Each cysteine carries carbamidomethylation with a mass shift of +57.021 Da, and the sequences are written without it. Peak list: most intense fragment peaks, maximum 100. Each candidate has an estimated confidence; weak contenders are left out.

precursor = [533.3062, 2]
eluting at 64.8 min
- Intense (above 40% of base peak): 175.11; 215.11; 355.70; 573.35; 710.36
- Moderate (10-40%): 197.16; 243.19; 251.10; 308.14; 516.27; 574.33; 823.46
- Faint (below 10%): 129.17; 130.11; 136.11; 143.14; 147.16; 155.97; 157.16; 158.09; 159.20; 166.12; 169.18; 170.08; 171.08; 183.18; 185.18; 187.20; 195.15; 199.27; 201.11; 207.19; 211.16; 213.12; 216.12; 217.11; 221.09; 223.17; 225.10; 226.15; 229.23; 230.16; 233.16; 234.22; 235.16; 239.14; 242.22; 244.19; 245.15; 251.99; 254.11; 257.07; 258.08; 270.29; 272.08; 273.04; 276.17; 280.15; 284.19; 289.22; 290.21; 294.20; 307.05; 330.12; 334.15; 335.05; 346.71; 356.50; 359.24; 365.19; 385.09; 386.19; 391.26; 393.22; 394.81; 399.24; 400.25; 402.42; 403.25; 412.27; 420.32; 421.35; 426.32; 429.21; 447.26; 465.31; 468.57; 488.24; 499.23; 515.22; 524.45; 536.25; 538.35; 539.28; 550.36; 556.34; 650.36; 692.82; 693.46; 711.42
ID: EIIHGLLDR, 0.99
Mods: none
Calculated mass: 1064.5978 Da
Explained intensity: 53%
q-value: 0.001
Peptide ends: one end was not made by the enzyme
Peak annotations: 573.35 is y5, 355.70 is y6 2+, 215.11 is a2, 710.36 is y6, 175.11 is y1, 823.46 is y7, 243.19 is b2, 516.27 is y4, 574.33 is y5 M+1, 290.21 is y2, 403.25 is y3, 711.42 is y6 M+1, 158.09 is y1-NH3, 225.10 is b2-H2O, 386.19 is y3-NH3, 556.34 is y5-NH3, 550.36 is b5

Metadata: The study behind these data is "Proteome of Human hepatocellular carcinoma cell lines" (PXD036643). Source organism: Homo sapiens. Conditions of this sample: run type: fraction series; strain: HCCLM3; material: cultured cells; health: hepatocellular carcinoma; medium: DMEM with 10% fetal bovine serum; extract: whole-cell lysate tryptic peptides, high-pH reversed-phase fractionated; fraction: 1. Protein digestion was performed with trypsin. The measurements used Q Exactive HF as the mass spectrometer and HCD for fragmentation. Fragment tolerance: 0.5 m/z.